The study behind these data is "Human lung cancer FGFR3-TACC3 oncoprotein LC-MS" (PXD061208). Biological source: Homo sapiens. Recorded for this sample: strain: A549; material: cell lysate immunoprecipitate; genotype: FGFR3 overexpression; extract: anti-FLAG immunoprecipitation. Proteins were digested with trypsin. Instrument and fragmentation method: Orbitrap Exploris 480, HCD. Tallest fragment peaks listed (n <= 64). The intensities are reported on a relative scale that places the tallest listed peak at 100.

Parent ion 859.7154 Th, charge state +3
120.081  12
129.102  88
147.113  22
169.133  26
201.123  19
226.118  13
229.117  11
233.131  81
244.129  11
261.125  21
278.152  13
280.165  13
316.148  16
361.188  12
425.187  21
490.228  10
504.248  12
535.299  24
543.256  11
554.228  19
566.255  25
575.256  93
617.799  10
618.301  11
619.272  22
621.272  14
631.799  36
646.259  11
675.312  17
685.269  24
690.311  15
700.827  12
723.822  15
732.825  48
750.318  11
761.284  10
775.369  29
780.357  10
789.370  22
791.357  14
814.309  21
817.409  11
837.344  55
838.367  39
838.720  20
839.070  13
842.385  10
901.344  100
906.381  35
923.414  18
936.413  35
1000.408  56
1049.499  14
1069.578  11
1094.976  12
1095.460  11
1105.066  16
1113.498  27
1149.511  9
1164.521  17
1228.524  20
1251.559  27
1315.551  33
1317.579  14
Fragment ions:
- y(7), 901.344
- b(10) 2+, 575.256
- y(1)-H2O, 129.102
- a(2), 233.131
- y(8), 1000.408
- y(7)-CH4SO, 837.344
- b(13) 2+, 732.825
- b(11) 2+, 631.799
- y(8)-CH4SO, 936.413
- b(8), 906.381
- y(11), 1315.551
- y(11)-CH4SO, 1251.559
- y(9), 1113.498
- b(10)-H2O 2+, 566.255
- y(5), 685.269
- b(14) 2+, 789.370
- b(5), 619.272
- y(1), 147.113
- y(6), 814.309
- b(2), 261.125
- y(3), 425.187
- y(10), 1228.524
- y(4), 554.228
- int(LS), 201.123
- b(12) 2+, 675.312
- y(10)-CH4SO, 1164.521
- int(DLS), 316.148
- b(6), 690.311
- b(13)-H2O 2+, 723.822
- b(7), 791.357
- y(5)-CH4SO, 621.272
- y(9)-CH4SO, 1049.499
- y(2), 278.152
- y(3)-CH4SO, 361.188
- y(19) 2+, 1094.976
- b(4), 504.248
- int(DL), 229.117
- y(6)-CH4SO, 750.318
- int(KD), 244.129
- b(8)-CH4SO, 842.385
- b(14)-H2O 2+, 780.357
- y(4)-CH4SO, 490.228
- b(10), 1149.511
Top candidate: M[+15.9949]LKDDATDKDLSDLVSEMEM[+15.9949]MK (prob. 90%) or M[+15.9949]LKDDATDKDLSDLVSEMEMM[+15.9949]K (prob. 10%)
Too few site-determining ions to place the modification firmly.
Modifications: oxidation on M1 and oxidation on M20; Calculated mass: 2576.1366 Da; Error: -4.7 ppm; Cleavages seen: 19 of 21; Protein: Fibroblast growth factor receptor 3 (FGFR3, P22607); Neutral mass: 2576.124 Da; Order taken from the database: M1-L2, K9-D10